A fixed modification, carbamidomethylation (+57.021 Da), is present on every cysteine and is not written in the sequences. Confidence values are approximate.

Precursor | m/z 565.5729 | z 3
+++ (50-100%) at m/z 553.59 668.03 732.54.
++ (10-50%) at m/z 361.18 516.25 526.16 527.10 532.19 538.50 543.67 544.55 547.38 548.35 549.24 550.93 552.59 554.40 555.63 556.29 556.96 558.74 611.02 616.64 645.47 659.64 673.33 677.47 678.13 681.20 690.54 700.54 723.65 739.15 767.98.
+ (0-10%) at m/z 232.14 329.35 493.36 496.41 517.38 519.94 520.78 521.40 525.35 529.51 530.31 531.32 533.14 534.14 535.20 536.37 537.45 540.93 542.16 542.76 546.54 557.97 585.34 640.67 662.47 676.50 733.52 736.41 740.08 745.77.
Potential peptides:
* CAENDNQM[Oxidation]MQKPGR, 55%
* CAENDNQMM[Oxidation]QKPGR, 45%
The site of the modification is ambiguous.
Measured neutral mass: 1693.697 Da
Interpreted peaks under the best match: 329.35 (y3); 585.34 (y5); 496.41 (y8++); 553.59 (y9++); 668.03 (y11++); 767.98 (y13++); 361.18 (b3); 555.63 (b9++); 732.54 (y12++ or b12++)

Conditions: The sample analysed here came from Magallana gigas. Enzymatic digestion was performed using trypsin. Expect fragment mass errors of up to 0.5 m/z.